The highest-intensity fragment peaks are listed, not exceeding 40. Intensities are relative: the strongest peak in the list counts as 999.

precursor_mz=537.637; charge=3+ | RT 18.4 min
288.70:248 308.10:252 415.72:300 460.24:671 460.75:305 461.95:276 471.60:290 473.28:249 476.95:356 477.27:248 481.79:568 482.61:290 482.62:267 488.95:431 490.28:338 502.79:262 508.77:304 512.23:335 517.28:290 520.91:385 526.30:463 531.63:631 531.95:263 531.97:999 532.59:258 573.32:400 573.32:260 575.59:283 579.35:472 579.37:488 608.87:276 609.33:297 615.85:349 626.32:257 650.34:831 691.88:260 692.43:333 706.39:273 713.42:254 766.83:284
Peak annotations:
579.35 → y5
692.43 → y6
713.42 → y13^2
650.34 → b6
460.24 → b9^2
573.32 → b11^2
415.72 → b8-H2O^2
531.63 → precursor-H2O^3
531.97 → precursor-H2O^3 M+1
Sequences that fit:
1) GQAKHQPTAIIAKTF (prob. 0.90)
Mods: none | Intensity explained: 33% | Backbone bonds with an ion: 5 of 14 | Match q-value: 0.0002 | Source protein: Transketolase (Tkt, P40142) | Residues: 229-243 | Observed mass: 1609.889 Da | Order taken from the database: G1-Q2, A3-Q6, P7-A9, A12-F15

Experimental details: Source organism: Mus musculus. Keep in mind that nobody digested this sample with a protease before measuring it. The instrument was timsTOF HT.